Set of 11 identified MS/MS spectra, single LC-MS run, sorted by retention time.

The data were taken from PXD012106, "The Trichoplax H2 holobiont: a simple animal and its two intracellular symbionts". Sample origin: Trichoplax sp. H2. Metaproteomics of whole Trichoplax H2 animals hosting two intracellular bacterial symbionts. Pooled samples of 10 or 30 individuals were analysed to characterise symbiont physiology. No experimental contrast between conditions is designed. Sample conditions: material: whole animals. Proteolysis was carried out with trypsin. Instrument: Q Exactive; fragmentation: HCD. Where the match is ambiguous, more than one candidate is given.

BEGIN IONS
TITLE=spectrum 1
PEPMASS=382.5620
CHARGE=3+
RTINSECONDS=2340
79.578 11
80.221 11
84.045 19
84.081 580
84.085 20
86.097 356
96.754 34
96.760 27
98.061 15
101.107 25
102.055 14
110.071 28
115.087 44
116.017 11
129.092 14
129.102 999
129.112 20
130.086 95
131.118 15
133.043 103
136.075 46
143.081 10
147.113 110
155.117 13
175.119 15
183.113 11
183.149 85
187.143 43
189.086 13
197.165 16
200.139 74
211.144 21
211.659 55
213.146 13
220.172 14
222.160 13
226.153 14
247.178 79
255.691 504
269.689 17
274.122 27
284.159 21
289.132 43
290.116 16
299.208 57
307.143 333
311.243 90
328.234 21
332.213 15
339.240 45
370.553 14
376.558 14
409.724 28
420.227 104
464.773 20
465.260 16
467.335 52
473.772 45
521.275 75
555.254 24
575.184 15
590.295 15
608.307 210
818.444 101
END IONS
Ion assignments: 129.102 is y1-H2O | 84.081 is imm(K-NH3) | 86.097 is imm(L/I) | 307.143 is y2 | 608.307 is y5 | 147.113 is y1 | 420.227 is y3 | 133.043 is imm(C(cam)) | 818.444 is y7 | 130.086 is y1-NH3 | 521.275 is y4 | 200.139 is b2 | 467.335 is int. KKPI | 339.240 is int. KPI | 473.772 is y8++ | 289.132 is y2-H2O | 409.724 is y7++ | 101.107 is imm(K) | 328.234 is b3 | 269.689 is b5++ | 465.260 is y8-NH3++ | 290.116 is y2-NH3 | 590.295 is y5-H2O | 376.558 is precursor-H2O+++ | 213.146 is b4++ | 183.113 is b2-NH3
Leading candidate: AKKPISTIC(+57.02)K
Conf.: firm, 99%

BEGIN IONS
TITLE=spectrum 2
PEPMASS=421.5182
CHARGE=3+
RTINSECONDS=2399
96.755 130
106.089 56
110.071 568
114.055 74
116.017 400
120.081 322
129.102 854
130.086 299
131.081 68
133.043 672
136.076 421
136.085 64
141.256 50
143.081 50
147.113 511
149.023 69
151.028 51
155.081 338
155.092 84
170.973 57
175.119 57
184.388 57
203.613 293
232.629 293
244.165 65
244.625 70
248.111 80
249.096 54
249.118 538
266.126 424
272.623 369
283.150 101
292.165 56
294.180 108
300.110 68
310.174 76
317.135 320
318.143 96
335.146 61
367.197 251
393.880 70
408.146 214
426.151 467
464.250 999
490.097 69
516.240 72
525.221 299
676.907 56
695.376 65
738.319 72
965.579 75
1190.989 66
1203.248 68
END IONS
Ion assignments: 464.250 is y4 | 129.102 is y1-H2O | 133.043 is imm(C(cam)) | 110.071 is imm(H) | 147.113 is y1 | 426.151 is b3 | 266.126 is b2 | 136.076 is imm(Y) | 155.081 is int. PG | 130.086 is y1-NH3 | 525.221 is b4 | 232.629 is y4++ | 367.197 is y3 | 408.146 is b3-H2O | 318.143 is int. PGY | 248.111 is b2-H2O | 310.174 is y2 | 738.319 is y6 | 292.165 is y2-H2O | 249.096 is b2-NH3
Leading candidate: HQC(+57.02)VC(+57.02)NPGYK
Conf.: firm, 99%

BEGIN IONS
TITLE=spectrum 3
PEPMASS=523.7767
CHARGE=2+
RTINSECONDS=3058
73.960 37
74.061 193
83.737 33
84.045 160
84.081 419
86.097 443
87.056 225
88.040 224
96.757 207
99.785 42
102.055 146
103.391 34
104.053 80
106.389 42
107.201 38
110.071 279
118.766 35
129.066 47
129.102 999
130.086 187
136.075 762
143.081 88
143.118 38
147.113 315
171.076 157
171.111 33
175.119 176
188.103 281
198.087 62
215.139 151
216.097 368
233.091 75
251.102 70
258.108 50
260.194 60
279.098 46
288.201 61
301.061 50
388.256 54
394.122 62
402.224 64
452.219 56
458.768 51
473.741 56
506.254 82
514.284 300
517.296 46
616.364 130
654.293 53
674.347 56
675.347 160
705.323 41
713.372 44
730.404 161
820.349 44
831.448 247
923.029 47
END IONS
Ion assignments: 129.102 is y1-H2O | 86.097 is imm(L/I) | 84.081 is imm(K-NH3) | 216.097 is b2 | 147.113 is y1 | 188.103 is a2 | 831.448 is y7 | 87.056 is a1 | 74.061 is imm(T) | 130.086 is y1-NH3 | 730.404 is y6 | 84.045 is imm(E-H2O) | 102.055 is imm(E) | 616.364 is y5 | 198.087 is b2-H2O | 260.194 is y2 | 388.256 is y3 | 517.296 is y4 | 713.372 is y6-NH3
Leading candidate: NTTNVEQIK
Conf.: firm, 99%

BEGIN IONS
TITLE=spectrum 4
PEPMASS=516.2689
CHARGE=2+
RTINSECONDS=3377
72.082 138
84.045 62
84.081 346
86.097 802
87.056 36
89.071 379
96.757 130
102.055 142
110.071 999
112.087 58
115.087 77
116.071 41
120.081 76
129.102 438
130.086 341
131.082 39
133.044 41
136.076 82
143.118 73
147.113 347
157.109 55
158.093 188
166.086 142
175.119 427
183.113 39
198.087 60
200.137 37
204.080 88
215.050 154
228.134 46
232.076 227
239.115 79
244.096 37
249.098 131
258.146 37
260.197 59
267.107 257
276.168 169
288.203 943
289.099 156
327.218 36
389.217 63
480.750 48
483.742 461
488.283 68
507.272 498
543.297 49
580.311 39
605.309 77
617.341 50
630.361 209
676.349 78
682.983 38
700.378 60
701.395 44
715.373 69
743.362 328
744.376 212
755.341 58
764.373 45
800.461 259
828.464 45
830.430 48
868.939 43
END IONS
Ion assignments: 86.097 is imm(L/I) | 507.272 is precursor-H2O++ | 129.102 is y1-H2O | 147.113 is y1 | 84.081 is imm(K-NH3) | 130.086 is y1-NH3 | 800.461 is y7 | 232.076 is b2 | 630.361 is y5 | 289.099 is b3 | 204.080 is a2 | 389.217 is y3 | 84.045 is imm(Q-NH3) | 480.750 is y8++ | 133.044 is imm(C(cam)) | 258.146 is y2-NH3 | 87.056 is imm(N)
Leading candidate: AC(+57.02)GILQNQK
Conf.: firm, 99%

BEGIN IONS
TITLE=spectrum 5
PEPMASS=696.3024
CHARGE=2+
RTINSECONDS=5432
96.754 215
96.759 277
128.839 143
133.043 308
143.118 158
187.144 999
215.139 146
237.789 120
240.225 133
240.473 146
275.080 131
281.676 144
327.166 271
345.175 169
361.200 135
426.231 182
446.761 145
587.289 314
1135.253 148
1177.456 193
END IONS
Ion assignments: 187.144 is a2 | 587.289 is y4 | 133.043 is imm(C(cam)) | 1177.456 is y9 | 215.139 is b2 | 361.200 is y2
Leading candidate: TIC(+57.02)NSDNPEWR
Conf.: good, 90%

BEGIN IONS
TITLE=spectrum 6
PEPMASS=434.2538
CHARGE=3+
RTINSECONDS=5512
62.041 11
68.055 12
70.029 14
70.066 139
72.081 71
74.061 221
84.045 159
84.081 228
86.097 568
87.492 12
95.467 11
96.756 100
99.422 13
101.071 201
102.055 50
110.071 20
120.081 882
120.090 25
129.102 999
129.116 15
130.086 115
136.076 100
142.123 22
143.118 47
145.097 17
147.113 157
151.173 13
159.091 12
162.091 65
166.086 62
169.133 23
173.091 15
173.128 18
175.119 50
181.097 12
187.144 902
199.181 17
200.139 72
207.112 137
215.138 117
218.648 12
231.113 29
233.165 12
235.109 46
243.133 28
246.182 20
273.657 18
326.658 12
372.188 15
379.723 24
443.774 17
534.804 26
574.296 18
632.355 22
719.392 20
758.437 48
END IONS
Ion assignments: 129.102 is y1-H2O | 187.144 is a2 | 86.097 is imm(L/I) | 84.081 is imm(K-NH3) | 74.061 is y1++ | 84.045 is imm(E-H2O) | 147.113 is y1 | 70.066 is imm(P) | 215.138 is b2 | 130.086 is y1-NH3 | 102.055 is imm(E) | 758.437 is y8 | 534.804 is y11-H2O++ | 379.723 is y8++ | 443.774 is y9++
Leading candidate: TLEAKPGLSGSLK
Conf.: good, 90%

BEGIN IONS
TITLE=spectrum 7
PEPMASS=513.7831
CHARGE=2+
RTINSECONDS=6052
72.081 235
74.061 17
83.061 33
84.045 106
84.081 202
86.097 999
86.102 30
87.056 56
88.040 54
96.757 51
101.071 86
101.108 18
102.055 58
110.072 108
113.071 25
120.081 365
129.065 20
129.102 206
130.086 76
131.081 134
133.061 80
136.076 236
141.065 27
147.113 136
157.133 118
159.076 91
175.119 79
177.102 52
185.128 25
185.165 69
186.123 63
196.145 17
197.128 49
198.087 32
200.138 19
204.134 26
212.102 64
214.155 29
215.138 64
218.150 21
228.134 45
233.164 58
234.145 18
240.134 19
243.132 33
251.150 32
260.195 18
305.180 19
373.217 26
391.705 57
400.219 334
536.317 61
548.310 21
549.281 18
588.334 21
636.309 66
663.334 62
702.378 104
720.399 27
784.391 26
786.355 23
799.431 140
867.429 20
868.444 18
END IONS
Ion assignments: 86.097 is imm(L/I) | 400.219 is y8++ | 72.081 is imm(V) | 129.102 is y1-H2O | 84.081 is imm(K-NH3) | 799.431 is y8 | 147.113 is y1 | 84.045 is imm(E-H2O) | 702.378 is y7 | 130.086 is y1-NH3 | 212.102 is int. PN | 102.055 is imm(E) | 391.705 is y8-NH3++ | 87.056 is a2 | 228.134 is b3 | 588.334 is y6 | 218.150 is y2 | 200.138 is a3 | 101.108 is imm(K)
Leading candidate: GGIPNVEAAAK
Conf.: firm, 99%

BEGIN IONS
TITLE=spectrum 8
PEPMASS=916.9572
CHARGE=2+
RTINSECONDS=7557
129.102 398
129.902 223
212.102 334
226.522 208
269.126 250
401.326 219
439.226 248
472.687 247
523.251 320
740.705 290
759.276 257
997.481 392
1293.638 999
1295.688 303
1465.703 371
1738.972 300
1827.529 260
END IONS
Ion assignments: 1293.638 is y12 | 997.481 is y9 | 1465.703 is y14 | 212.102 is b2 | 523.251 is b6-NH3 | 269.126 is b3 | 439.226 is b5
Leading candidate: NPGVATPQAPSQPGPVC(+57.02)R
Conf.: good, 90%

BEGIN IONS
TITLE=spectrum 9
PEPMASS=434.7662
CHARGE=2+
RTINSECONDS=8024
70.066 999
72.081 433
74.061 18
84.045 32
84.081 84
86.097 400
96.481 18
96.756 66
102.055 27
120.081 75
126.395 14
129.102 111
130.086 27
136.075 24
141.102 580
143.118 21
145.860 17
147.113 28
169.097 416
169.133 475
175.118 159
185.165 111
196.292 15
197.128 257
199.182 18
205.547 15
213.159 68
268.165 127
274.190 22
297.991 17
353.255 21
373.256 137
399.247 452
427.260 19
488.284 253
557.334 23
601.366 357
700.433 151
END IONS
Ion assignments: 70.066 is imm(P) | 141.102 is a2 | 169.133 is int. PV-CO | 399.247 is y7++ | 72.081 is imm(V) | 169.097 is b2 | 86.097 is imm(L/I) | 601.366 is y5 | 197.128 is int. PV | 488.284 is y4 | 175.118 is y1 | 700.433 is y6 | 373.256 is y3 | 268.165 is b3 | 185.165 is int. VI-CO | 213.159 is int. VI | 274.190 is y2
Leading candidate: APVIDVVR
Conf.: firm, 99%

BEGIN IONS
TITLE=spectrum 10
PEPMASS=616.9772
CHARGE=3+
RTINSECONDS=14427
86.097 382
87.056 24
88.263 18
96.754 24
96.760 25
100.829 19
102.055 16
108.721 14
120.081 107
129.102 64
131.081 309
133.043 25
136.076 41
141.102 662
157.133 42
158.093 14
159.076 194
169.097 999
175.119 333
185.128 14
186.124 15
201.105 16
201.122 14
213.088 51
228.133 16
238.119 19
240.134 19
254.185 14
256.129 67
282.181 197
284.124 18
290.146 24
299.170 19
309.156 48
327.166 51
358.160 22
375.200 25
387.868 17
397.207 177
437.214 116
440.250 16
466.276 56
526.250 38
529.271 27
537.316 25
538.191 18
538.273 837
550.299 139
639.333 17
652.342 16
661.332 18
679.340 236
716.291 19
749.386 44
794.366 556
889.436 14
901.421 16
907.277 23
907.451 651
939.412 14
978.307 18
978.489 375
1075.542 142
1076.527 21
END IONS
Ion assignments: 86.097 is imm(L/I) | 175.119 is y1 | 131.081 is a2 | 159.076 is b2 | 466.276 is y4 | 749.386 is y7 | 375.200 is y7++ | 537.316 is y5 | 652.342 is y6 | 158.093 is y1-NH3 | 889.436 is y17++
Leading candidate: ASIPMVDTGDIPDAPPPR
Conf.: good, 90%
Probable co-eluting peptide: SAPALDELFDR (2+, m/z 617.31): 256.129 is b3 | 290.146 is y2 | 327.166 is b4 | 437.214 is y3 | 440.250 is b5 | 550.299 is y4 | 679.340 is y5 | 794.366 is y6 | 907.451 is y7 | 978.489 is y8 | 1075.542 is y9

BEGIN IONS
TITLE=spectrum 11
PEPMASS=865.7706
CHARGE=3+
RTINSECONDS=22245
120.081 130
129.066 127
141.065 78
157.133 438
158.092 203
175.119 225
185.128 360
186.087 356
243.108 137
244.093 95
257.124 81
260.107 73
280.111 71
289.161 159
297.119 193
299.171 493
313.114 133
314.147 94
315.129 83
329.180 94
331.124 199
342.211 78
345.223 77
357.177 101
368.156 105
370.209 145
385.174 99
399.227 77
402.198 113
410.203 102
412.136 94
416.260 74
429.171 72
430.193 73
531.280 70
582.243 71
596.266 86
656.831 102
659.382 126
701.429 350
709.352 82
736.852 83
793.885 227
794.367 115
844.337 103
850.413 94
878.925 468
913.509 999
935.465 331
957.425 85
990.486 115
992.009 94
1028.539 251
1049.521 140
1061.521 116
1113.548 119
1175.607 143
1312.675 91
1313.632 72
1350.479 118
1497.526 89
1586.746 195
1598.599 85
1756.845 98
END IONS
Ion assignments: 913.509 is y9 | 299.171 is b3 | 878.925 is y16++ | 157.133 is a2 | 185.128 is b2 | 186.087 is int. AN | 701.429 is y7 | 935.465 is y17++ | 1028.539 is y10 | 175.119 is y1 | 158.092 is y1-NH3 | 1586.746 is y14 | 370.209 is b4 | 1175.607 is y11 | 1049.521 is y19++ | 243.108 is int. NAG | 120.081 is imm(F) | 129.066 is int. AG | 1113.548 is y21++ | 656.831 is y12++ | 410.203 is b5-NH3 | 357.177 is int. GADI | 385.174 is int. PDAT | 1756.845 is y16 | 244.093 is int. GAD | 412.136 is int. NC(+57.02)H | 850.413 is y15++ | 992.009 is y18++ | 314.147 is int. ANAG | 1312.675 is y12 | 596.266 is b7-NH3 | 736.852 is y13++ | 315.129 is int. AGAD | 709.352 is b8-NH3 | 257.124 is int. ANA | 342.211 is y7-H2O++ | 345.223 is y3 | 416.260 is y4
Leading candidate: LANAGADIIGINC(+57.02)HFDPDATLAGIR
Conf.: firm, 99%